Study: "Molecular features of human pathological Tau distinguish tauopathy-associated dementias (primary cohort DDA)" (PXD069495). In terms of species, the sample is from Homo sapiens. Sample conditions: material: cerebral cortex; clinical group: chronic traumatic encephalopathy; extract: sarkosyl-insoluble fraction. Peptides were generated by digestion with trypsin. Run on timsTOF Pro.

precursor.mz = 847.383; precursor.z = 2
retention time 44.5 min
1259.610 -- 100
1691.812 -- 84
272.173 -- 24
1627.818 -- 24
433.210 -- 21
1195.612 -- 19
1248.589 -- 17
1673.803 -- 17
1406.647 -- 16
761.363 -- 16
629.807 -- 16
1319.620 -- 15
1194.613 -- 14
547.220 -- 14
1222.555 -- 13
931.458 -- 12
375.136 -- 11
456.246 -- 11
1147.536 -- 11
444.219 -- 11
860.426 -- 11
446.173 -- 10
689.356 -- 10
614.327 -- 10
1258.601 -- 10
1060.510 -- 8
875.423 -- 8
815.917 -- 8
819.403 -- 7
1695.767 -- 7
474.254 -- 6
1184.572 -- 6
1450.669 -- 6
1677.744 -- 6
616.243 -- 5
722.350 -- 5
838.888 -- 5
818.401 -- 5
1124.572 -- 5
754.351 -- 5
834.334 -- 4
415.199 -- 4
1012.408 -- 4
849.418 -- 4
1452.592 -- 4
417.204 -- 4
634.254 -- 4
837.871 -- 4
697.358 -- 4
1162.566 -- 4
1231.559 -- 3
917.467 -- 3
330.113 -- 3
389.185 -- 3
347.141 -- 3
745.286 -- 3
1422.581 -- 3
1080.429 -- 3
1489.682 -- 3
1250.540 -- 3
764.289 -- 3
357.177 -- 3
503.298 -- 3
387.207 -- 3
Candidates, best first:
  NEMATSEAVM[Oxidation]GLGDPR (confidence 0.99)
Modified residues: oxidation on M10
Molecular formula: C67H112N20O27S2
Theoretical neutral mass: 1692.7447 Da
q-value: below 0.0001
Protein: Gamma-aminobutyric acid receptor subunit beta-2 (GABRB2, P47870)
Location: 413-428
Species: Homo sapiens
Residues the ladder does not order: N1-E2, G11-L12, G13-D14, P15-R16
Ion assignments:
272.17 → y(2)
347.14 → a(3)
375.14 → b(3)
444.22 → y(4)
446.17 → b(4)
547.22 → b(5)
614.33 → y(6)
616.24 → b(6)-H2O
634.25 → b(6)
745.29 → b(7)-H2O
761.36 → y(7)
834.33 → b(8)
860.43 → y(8)
931.46 → y(9)
1060.51 → y(10)
1080.43 → b(10)
1147.54 → y(11)
1231.56 → y(12)-NH3
1248.59 → y(12)
1250.54 → b(12)
1319.62 → y(13)
1422.58 → b(14)
1450.67 → y(14)
Likely co-fragmented peptide: LATM[Oxidation]PPM[Oxidation]VEGEGLASR/2 at m/z 845.92, with b(4) 433.21, y(5) 503.30, y(7) 689.36, y(8) 818.40, y(9) 917.47